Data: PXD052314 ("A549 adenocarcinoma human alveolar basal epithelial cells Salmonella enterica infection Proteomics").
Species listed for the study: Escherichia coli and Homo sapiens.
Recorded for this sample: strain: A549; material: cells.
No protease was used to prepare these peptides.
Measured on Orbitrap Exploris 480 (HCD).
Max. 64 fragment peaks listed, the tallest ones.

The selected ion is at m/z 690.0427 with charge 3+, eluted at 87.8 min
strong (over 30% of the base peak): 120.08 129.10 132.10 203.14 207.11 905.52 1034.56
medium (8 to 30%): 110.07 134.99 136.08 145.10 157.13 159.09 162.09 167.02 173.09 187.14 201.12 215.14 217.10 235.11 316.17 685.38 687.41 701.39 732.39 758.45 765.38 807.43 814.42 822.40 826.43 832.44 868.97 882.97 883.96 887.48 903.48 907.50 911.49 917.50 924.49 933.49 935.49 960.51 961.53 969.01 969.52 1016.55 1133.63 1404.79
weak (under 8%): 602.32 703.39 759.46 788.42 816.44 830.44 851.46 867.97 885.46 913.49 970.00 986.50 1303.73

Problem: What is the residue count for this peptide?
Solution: It has 19 residues.

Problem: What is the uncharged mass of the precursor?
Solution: From (m/z − 1.00728) × 3 we get 2067.106 Da.

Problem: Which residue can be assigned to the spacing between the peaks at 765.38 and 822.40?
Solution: A residue mass of 57.02, that of glycine (G), matches the observed gap of 57.02.

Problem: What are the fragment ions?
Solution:
120.08,imm(F)
132.10,y1
145.10,internal TA-CO
173.09,internal TA
187.14,internal LT-CO
203.14,y2
207.11,a2
215.14,internal LT
217.10,b2-H2O
235.11,b2
316.17,b3-H2O
687.41,y6
758.45,y7
765.38,b7
822.40,b8
826.43,b15^2+
867.97,y16^2+
882.97,b16^2+
905.52,y8
924.49,b17-H2O^2+
933.49,b17^2+
935.49,b9
969.01,b18^2+
969.52,b18^2+ 13C
1016.55,b10-H2O
1034.56,b10
1133.63,y10
1303.73,y12
1404.79,y13

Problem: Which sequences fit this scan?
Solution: FSVSDKTGLVEFARNLTAL - 99%

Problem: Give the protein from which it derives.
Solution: Bifunctional purine biosynthesis protein ATIC (ATIC, P31939, Homo sapiens), residues 9 to 27.

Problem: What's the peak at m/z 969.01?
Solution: The peak at m/z 969.01 is b18^2+: the first 18 residues (FSVSDKTGLVEFARNLTA), charge 2+.